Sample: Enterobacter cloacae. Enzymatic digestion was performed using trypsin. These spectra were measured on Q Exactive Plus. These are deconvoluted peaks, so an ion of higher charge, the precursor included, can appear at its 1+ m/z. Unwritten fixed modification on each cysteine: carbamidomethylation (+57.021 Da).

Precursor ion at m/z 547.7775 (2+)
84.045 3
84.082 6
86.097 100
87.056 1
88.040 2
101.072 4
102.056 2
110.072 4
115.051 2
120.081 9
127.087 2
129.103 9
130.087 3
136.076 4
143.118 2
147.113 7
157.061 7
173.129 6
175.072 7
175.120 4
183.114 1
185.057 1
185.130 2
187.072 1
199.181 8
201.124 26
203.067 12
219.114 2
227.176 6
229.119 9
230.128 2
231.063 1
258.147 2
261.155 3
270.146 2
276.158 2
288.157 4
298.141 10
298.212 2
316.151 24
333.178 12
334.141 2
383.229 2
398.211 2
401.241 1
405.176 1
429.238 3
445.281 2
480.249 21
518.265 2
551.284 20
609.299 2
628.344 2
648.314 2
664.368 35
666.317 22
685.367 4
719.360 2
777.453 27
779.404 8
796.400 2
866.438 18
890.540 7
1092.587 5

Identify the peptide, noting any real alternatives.
DLSLGEFASR (99%)

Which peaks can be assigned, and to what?
84.045 -> immonium E-H2O, 86.097 -> immonium L/I, 88.040 -> a1, 102.056 -> immonium E, 120.081 -> immonium F, 175.120 -> y1, 187.072 -> internal-GE, 201.124 -> a2, 219.114 -> internal-FA, 229.119 -> b2, 258.147 -> internal-SLG, 288.157 -> a3, 298.141 -> b3-H2O, 316.151 -> b3, 334.141 -> internal-GEF, 401.241 -> a4, 405.176 -> internal-GEFA, 429.238 -> b4, 609.299 -> y5, 648.314 -> y6-H2O, 666.317 -> y6, 779.404 -> y7, 866.438 -> y8

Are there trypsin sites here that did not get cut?
None were missed.

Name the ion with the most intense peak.
m/z 86.097 is identified as immonium L/I, representing the immonium ion of leucine or isoleucine.

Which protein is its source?
Glycogen debranching enzyme (glgX, A0A7H8UF33), residues 408 to 417.